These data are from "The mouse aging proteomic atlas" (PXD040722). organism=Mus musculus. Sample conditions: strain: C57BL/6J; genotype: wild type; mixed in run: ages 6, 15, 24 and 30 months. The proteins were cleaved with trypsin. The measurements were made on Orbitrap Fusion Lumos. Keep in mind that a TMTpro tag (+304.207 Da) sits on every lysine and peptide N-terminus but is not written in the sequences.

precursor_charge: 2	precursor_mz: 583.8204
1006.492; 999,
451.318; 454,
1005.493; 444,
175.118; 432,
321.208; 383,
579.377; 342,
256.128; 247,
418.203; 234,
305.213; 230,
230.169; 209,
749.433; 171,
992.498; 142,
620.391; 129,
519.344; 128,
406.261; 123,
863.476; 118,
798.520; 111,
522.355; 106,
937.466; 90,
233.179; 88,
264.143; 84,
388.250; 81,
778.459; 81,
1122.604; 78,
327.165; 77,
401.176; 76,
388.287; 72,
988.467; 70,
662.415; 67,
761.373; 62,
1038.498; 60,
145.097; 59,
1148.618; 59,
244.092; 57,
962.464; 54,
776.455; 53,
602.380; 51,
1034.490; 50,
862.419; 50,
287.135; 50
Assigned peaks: 175.118 = y1, 418.203 = y3, 761.373 = y6, 406.261 = b1, 519.344 = b2, 620.391 = b3, 749.433 = b4, 863.476 = b5, 287.135 = y2-NH3, 401.176 = y3-NH3, 602.380 = b3-H2O, 305.213 = whole tag
Possible identities:
1) TLTENER - very high, 99%
Mods: only the fixed ones
Mass error: -0.1 ppm
Explained intensity: 28%
Source protein: Ribonuclease H2 subunit A (Rnaseh2a, Q9CWY8)
Position in protein: 70-76
Species: Mus musculus
Precursor neutral mass: 1165.626 Da
Residues whose order the peaks leave open: none